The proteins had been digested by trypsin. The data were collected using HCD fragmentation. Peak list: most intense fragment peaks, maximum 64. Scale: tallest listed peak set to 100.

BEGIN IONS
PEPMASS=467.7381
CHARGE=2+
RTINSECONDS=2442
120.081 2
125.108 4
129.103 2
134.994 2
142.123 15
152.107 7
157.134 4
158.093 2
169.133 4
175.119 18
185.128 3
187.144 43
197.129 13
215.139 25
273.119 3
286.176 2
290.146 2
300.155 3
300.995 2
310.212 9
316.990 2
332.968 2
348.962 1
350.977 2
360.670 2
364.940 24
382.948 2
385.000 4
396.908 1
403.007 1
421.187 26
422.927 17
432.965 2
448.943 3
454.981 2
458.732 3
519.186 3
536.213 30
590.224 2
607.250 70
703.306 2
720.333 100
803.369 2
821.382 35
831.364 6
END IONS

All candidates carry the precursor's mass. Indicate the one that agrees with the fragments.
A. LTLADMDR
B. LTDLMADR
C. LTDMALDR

A. Matches (b and y ions) = 9 for A, 6 for B and 6 for C.

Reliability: very strong
Explained peaks:
- y1, 175.119
- y2, 290.146
- y3, 421.187
- y4, 536.213
- y5, 607.250
- y6, 720.333
- y6(2+), 360.670
- y7, 821.382
- b2, 215.139
- y1-NH3, 158.093
- y2-NH3, 273.119
- y4-NH3, 519.186
- y5-NH3, 590.224
- y6-NH3, 703.306
- y7-H2O, 803.369
- b2-H2O, 197.129
- b3-H2O, 310.212
- a2, 187.144
- parent-H2O(2+), 458.732
- internal LA-CO, 157.134
- internal LA, 185.128
- internal TLA, 286.176
- internal LAD, 300.155